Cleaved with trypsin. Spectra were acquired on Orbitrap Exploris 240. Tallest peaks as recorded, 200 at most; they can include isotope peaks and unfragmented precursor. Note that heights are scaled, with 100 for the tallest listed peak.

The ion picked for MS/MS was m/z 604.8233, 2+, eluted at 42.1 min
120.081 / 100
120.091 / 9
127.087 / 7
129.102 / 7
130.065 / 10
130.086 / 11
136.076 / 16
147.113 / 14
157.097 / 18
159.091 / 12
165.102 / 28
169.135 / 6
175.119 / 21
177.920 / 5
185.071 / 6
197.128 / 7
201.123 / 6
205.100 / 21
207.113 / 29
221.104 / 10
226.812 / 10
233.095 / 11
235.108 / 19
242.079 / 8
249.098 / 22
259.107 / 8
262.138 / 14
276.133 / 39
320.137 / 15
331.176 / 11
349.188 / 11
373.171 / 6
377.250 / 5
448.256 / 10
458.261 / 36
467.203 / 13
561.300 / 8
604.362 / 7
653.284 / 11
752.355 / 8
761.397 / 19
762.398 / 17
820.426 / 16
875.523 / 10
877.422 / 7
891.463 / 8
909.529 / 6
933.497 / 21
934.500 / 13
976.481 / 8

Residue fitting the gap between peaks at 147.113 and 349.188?
Here the gap is 202.075, a match for tryptophan (W) with oxidation with its residue mass of 202.074.

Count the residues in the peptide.
Residues: 10.

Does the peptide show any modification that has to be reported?
Yes, namely oxidation on W9.

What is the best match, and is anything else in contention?
1) FQIGDSLVW[Oxidation]K, 90%

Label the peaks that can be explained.
  120.081 immonium F
  129.102 y1-H2O
  130.086 y1-NH3
  147.113 y1
  159.091 immonium W
  259.107 b2-NH3
  276.133 b2
  331.176 y2-H2O
  349.188 y2
  373.171 int. IGDS
  448.256 y3
  761.397 b7
  762.398 b7 isotope
  820.426 y7
  933.497 y8
  934.500 y8 isotope

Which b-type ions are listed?
b2 and b7.

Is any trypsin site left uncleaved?
No site was missed.

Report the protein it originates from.
Early nodulin 1 (OLEA9_A119526, A0A8S0V2S5), residues 56 to 65.

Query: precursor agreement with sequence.
Theoretical m/z 604.8191; mass error +6.9 ppm.